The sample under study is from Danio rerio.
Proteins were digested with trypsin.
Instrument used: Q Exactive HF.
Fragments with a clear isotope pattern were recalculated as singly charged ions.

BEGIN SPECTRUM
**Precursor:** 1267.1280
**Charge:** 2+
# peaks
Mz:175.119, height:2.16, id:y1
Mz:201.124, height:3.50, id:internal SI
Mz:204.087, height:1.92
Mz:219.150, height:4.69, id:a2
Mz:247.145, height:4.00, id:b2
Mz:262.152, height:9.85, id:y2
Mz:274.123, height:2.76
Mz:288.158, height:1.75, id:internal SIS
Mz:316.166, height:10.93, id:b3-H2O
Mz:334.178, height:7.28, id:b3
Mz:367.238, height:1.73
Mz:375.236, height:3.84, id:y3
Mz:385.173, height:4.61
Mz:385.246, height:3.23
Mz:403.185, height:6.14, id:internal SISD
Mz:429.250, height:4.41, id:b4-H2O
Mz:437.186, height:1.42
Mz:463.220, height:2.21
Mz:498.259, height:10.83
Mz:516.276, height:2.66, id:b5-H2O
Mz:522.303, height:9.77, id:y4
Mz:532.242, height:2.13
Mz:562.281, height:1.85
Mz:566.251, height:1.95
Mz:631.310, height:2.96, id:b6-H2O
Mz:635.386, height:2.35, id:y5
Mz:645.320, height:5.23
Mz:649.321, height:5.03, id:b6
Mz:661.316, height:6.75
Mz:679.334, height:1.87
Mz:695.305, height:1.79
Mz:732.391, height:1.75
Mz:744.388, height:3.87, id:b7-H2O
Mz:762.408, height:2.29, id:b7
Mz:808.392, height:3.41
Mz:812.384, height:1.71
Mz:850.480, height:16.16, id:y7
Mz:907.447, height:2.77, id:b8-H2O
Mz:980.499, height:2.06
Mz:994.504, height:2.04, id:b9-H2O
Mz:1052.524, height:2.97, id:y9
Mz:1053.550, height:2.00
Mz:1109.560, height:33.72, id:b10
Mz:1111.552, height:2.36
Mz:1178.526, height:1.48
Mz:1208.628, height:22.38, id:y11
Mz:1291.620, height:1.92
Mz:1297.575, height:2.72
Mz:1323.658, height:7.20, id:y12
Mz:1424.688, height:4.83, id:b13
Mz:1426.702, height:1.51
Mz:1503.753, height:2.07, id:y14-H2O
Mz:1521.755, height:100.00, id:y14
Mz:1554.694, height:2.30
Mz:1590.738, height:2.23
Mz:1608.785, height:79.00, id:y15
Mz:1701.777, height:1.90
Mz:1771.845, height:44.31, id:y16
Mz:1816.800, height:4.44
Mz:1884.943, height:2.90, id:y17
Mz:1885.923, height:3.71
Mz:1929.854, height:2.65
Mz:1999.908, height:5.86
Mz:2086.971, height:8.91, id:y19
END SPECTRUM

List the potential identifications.
1) FVSISDLYSPTDVGSDSQIFISR, probability 99%